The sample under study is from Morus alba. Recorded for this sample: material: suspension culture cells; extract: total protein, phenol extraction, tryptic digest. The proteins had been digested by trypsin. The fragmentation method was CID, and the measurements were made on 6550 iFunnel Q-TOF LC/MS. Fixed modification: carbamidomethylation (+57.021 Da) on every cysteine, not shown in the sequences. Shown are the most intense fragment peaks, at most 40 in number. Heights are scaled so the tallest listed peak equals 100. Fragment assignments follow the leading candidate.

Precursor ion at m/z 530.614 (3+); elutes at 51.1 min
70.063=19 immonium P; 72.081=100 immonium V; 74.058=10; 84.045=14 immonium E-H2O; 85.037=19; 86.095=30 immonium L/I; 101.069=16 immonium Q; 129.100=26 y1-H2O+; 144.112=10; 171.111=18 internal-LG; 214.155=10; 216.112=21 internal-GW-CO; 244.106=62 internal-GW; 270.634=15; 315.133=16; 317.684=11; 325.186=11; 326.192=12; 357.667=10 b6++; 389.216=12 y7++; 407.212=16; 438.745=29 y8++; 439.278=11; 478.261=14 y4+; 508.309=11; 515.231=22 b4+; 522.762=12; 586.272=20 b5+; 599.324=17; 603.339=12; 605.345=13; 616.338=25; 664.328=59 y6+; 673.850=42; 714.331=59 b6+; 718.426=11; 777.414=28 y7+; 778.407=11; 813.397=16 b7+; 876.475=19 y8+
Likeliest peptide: RGWDAQVLGEAPYK
Conf.: probable, 90%
Modifications: none
Theoretical neutral mass: 1588.7998 Da
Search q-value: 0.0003
Order not shown by the fragments: R1-D4, G9-E10, A11-K14